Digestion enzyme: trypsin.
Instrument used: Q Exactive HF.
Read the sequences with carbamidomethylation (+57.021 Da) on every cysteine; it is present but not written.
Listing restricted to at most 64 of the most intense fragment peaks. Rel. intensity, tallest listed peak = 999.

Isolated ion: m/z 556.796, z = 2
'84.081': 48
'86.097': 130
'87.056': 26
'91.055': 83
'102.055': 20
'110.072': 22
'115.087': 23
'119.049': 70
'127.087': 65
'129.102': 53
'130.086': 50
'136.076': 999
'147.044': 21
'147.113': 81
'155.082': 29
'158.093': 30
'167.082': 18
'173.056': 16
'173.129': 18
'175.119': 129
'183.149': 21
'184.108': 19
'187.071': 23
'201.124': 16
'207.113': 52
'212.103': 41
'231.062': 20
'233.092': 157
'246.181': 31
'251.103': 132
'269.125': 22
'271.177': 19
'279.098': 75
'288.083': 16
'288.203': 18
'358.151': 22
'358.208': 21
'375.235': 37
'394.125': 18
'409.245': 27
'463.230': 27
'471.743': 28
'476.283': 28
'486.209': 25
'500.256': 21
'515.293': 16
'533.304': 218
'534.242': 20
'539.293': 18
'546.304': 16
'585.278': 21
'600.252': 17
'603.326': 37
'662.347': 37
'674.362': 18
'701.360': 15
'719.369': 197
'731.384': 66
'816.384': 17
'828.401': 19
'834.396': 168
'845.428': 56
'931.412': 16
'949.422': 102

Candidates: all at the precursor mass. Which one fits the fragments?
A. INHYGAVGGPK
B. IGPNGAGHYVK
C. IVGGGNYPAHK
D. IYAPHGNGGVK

It is B, IGPNGAGHYVK. Count of matched b and y ions: 4 for A, 10 for B, 2 for C and 3 for D.

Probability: 99%
Assigned peaks: 147.113 [y(1)], 246.181 [y(2)], 409.245 [y(3)], 546.304 [y(4)], 603.326 [y(5)], 674.362 [y(6)], 731.384 [y(7)], 845.428 [y(8)], 471.743 [y(9)++], 500.256 [y(10)++], 129.102 [y(1)-H2O], 130.086 [y(1)-NH3], 828.401 [y(8)-NH3], 463.230 [y(9)-NH3++], 127.087 [internal GP-CO], 155.082 [internal GP], 184.108 [internal PN-CO], 212.103 [internal PN], 269.125 [internal GPN], 358.151 [internal GHY], 534.242 [internal PNGAGH], 84.081 [imm. K-NH3], 86.097 [imm. L/I], 87.056 [imm. N], 110.072 [imm. H], 136.076 [imm. Y]